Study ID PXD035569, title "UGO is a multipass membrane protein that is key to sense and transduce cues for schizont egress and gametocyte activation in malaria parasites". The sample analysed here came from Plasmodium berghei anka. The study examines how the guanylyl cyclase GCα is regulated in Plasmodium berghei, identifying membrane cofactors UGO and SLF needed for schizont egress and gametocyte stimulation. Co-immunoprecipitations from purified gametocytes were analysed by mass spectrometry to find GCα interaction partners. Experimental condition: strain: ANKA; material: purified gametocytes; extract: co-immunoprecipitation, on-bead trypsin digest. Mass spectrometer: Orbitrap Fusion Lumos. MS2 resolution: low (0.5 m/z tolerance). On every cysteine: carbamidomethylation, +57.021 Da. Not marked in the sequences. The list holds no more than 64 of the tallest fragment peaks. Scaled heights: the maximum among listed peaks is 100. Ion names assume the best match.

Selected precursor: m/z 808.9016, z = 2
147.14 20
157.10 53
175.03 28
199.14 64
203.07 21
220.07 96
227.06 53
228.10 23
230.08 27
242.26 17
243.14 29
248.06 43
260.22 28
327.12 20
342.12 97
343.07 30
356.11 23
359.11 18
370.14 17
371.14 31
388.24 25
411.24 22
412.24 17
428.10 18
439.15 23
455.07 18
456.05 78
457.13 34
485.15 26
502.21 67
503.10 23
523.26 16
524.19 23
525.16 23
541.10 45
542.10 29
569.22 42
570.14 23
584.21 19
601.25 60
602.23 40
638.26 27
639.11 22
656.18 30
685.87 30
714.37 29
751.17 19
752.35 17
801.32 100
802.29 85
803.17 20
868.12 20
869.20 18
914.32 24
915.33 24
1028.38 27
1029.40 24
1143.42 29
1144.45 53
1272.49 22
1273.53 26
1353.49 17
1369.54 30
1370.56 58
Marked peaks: 147.14: y(1) +K, 260.22: y(2) +L, 388.24: y(3) +Q, 502.21: y(4) +N, 601.25: y(5) +V, 714.37: y(6) +I, 801.32: y(7) +S, 914.32: y(8) +I, 1028.38: y(9) +N, 1143.42: y(10) +D, 1272.49: y(11) +E, 1369.54: y(12) +P, 248.06: b(2) +CS, 243.14: y(2)-NH3, 370.14: y(3)-H2O, 485.15: y(4)-NH3, 584.21: y(5)-NH3, 230.08: b(2)-H2O, 327.12: b(3)-H2O, 456.05: b(4)-H2O, 220.07: a(2), 503.10: y(4) isotope
Best candidate: CSPEDNISIVNQLK
Reliability: high
Modified residues: only the fixed ones | Calculated mass: 1615.7876 Da | Bond coverage: 12 of 13 | Measured neutral mass: 1615.789 Da